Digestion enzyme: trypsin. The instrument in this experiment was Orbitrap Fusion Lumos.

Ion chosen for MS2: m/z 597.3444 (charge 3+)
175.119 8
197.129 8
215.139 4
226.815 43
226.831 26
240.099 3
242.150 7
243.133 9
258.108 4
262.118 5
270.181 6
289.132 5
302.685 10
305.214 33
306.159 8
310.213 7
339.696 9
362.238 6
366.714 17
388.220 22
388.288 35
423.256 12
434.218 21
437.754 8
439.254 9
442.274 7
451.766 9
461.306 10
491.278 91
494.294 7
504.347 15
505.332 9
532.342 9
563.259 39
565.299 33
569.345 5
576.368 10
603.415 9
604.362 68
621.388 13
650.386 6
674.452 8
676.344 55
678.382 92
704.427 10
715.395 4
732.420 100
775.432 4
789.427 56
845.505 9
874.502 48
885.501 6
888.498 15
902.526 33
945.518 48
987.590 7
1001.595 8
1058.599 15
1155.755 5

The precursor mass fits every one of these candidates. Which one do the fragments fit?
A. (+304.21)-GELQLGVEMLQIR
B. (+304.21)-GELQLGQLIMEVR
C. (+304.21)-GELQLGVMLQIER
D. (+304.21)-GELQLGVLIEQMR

D, peptide (+304.21)-GELQLGVLIEQMR.

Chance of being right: 0.99
Ion assignments: 175.12 (y1+); 215.14 (EL-CO internal); 240.10 (EQ-H2O internal); 242.15 (LQ internal); 243.13 (EL internal); 258.11 (EQ internal); 270.18 (LGV internal); 289.13 (y2-NH3+); 305.21 (intact tag); 306.16 (y2+); 362.24 (b1+); 434.22 (y3+); 491.28 (b2+); 563.26 (y4+); 576.37 (a3+); 604.36 (b3+); 676.34 (y5+); 704.43 (a4+); 715.40 (b4-NH3+); 732.42 (b4+); 789.43 (y6+); 845.51 (b5+); 885.50 (b6-NH3+); 888.50 (y7+); 902.53 (b6+); 945.52 (y8+); 1001.60 (b7+); 1058.60 (y9+)